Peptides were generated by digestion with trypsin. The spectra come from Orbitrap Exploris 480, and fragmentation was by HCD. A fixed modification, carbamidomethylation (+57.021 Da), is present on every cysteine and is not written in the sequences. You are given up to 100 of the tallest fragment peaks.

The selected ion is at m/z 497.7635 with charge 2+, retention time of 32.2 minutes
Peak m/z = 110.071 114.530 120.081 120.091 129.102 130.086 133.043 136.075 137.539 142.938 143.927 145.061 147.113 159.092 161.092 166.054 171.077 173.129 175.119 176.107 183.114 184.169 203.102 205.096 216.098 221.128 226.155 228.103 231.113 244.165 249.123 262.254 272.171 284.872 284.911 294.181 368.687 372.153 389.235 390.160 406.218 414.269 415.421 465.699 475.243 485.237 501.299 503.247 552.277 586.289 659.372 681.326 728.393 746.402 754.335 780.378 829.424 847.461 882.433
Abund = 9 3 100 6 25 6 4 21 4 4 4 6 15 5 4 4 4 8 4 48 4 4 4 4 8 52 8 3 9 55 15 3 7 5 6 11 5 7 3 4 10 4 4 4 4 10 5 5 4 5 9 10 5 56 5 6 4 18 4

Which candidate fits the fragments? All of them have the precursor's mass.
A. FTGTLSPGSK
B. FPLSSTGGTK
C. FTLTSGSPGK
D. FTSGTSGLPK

Choose D, FTSGTSGLPK. Matches among the b and y ions: 5 for A, 2 for B, 4 for C and 8 for D.

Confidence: 99%
Peaks accounted for: 120.08 (immonium F); 129.10 (y1-H2O); 130.09 (y1-NH3); 145.06 (int(SG)); 147.11 (y1); 221.13 (a2); 226.16 (y2-H2O); 231.11 (b2-H2O); 244.17 (y2); 249.12 (b2); 414.27 (y4); 501.30 (y5); 659.37 (y7); 728.39 (y8-H2O); 746.40 (y8); 847.46 (y9)